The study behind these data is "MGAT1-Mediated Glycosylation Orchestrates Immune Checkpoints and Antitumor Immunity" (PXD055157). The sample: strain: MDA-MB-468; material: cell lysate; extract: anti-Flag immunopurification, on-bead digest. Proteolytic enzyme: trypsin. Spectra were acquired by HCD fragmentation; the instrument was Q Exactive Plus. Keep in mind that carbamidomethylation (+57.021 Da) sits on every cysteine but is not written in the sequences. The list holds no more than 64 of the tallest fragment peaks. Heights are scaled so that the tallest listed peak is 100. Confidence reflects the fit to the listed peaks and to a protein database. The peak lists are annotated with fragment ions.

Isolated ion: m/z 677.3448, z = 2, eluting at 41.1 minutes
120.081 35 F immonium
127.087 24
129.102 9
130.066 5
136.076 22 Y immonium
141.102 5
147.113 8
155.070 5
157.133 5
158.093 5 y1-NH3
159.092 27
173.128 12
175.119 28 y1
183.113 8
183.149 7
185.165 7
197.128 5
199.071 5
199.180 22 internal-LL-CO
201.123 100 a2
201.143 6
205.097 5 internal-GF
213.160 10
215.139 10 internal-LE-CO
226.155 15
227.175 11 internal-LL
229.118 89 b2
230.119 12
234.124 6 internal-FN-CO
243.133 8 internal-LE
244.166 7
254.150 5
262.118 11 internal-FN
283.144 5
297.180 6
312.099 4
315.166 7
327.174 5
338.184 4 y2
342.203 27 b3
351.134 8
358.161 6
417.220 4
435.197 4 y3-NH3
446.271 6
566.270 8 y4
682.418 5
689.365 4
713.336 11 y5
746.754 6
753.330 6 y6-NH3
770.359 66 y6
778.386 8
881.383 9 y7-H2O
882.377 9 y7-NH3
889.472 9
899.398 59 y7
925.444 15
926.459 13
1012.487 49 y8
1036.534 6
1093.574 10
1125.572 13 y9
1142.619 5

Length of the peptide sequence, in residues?
It has 11 residues.

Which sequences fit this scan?
DLLLEGFNNYR
Probability: 99%